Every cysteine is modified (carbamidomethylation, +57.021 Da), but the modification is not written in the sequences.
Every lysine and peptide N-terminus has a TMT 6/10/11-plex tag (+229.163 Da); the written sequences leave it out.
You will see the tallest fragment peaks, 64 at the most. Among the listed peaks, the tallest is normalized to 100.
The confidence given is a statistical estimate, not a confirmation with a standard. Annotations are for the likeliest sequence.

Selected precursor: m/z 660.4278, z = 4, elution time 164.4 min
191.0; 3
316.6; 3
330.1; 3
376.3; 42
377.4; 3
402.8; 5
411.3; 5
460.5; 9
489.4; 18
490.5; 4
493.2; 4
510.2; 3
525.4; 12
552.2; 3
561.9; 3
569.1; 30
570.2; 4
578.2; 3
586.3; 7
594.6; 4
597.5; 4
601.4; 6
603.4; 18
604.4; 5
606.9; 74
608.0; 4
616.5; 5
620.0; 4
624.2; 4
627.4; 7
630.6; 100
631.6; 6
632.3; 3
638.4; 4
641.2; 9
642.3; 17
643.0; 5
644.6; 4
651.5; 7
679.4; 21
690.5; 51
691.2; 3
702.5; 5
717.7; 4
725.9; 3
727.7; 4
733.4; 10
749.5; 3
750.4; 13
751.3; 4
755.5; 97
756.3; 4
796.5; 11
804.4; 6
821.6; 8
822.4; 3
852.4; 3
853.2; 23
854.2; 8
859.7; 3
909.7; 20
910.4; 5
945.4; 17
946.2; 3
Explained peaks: y1 376.3, y1 iso1 377.4, y2 489.4, y2 iso1 490.5, y3-NH3 586.3, y3 603.4, y3 iso1 604.4, y9^2+ 630.6, b8^2+ 641.2, b9^2+ 690.5, y4-NH3 733.4, y4 750.4, y4 iso1 751.3, b11^2+ 796.5, y5-NH3 804.4, b12^2+ 853.2, b13^2+ 909.7, b14^2+ 945.4
Matches:
1. KVTIPGILVPDLIAFNLK - almost certain, 99%
Chemical formula: C118[13C]12H219N24[15N]3O29
Monoisotopic mass: 2637.6806 Da
Error: +0.6 ppm
Share of listed intensity explained: 46%
Cleavages seen: 9 of 17
From protein: WD repeat and coiled-coil-containing protein (WDCP, Q9H6R7)
Protein's organism: Homo sapiens
Observed mass: 2637.682 Da

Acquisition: The sample is from Homo sapiens. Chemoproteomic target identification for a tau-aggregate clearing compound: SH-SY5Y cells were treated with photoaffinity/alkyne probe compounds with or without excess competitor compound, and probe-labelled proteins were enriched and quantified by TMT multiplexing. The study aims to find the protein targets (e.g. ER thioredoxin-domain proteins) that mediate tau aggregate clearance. Sample details: strain: SH-SY5Y; material: cell lysate; extract: streptavidin enrichment of probe-labelled proteins. The protein sample was treated with trypsin for digestion. How were the spectra acquired? On Orbitrap Fusion Lumos, using CID. Expect fragment mass errors of up to 0.5 m/z.